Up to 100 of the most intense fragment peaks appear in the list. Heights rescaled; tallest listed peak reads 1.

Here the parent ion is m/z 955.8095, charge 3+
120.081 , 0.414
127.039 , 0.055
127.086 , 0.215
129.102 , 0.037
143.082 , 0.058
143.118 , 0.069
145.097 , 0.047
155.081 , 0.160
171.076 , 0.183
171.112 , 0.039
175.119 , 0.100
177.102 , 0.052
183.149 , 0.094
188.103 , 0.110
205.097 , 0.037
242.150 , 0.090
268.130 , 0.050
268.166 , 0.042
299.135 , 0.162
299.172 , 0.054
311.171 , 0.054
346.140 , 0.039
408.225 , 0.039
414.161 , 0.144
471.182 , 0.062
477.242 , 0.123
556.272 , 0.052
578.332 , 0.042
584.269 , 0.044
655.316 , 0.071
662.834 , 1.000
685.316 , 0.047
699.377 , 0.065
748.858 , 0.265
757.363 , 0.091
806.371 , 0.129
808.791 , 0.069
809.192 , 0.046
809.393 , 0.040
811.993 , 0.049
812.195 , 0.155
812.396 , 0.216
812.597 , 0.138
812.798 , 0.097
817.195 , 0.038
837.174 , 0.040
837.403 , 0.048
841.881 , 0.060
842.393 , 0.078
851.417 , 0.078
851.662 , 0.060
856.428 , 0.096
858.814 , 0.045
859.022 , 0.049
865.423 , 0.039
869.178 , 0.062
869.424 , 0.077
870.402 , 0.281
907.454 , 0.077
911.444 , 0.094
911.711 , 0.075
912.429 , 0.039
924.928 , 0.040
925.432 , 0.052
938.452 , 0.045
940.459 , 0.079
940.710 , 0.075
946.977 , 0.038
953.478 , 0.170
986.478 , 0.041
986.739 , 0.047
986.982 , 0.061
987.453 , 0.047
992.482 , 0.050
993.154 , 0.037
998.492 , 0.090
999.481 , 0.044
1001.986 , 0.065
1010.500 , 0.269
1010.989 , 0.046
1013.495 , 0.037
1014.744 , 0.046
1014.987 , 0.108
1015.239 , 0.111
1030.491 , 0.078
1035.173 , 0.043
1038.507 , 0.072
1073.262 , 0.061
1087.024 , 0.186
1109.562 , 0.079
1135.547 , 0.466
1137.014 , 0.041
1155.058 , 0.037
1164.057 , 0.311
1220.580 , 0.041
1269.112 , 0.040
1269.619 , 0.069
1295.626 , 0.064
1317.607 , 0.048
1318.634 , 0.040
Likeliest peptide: unknown

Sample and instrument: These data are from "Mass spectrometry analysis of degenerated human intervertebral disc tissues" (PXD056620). Source organism: Homo sapiens. Recorded for this sample: material: intervertebral disc; clinical group: degenerative disc disease. The digestion used trypsin. Fragmentation was carried out by HCD, with Q Exactive HF as the instrument.